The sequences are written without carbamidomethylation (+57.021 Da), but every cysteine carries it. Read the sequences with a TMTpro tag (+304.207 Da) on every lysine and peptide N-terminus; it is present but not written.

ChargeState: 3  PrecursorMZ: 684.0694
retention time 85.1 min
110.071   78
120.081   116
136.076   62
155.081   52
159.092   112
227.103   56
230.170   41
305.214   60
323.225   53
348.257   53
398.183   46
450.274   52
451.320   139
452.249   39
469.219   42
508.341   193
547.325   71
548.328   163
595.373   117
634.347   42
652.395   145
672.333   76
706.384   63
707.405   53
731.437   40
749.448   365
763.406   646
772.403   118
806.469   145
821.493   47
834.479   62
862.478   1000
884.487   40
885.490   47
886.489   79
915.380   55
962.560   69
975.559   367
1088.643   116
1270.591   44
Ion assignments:
* 451.32 = y1 +K
* 508.34 = y2 +G
* 595.37 = y3 +S
* 652.40 = y4 +G
* 749.45 = y5 +P
* 806.47 = y6 +G
* 962.56 = y8 +VG
* 706.38 = b4
* 763.41 = b5 +G
* 862.48 = b6 +V
* 975.56 = b7 +L
* 1088.64 = b8 +L
* 731.44 = y5-H2O
* 834.48 = a6
* 155.08 = GP internal
* 159.09 = imm(W)
* 305.21 = intact tag
Potential peptides:
#1 GASWGVLLVGGPGSGK (secure)
Formula: C81[13C]14H154N20[15N]4O25; Precursor error: -0.2 ppm; Bond coverage: 11 of 15; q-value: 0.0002; From protein: Ankyrin repeat domain containing 50 (Ankrd50, F1LWB9); Protein positions: 68-83; Organism: Rattus norvegicus; Neutral mass: 2049.186 Da; Residues the ladder does not order: G1-W4, V9-G10

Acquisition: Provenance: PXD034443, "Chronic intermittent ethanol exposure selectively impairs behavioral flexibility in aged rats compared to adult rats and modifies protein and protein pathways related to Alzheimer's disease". The sample under study is from Rattus norvegicus. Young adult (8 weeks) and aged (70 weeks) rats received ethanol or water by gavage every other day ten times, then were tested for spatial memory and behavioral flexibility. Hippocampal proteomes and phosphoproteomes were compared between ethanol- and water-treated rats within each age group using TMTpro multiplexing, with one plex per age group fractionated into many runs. Experimental condition: material: hippocampus; time: aged (70 weeks old at start); tmt mix: ethanol gavage and water gavage rats; fraction: 21. The protein sample was treated with trypsin for digestion. Run on Q Exactive HF.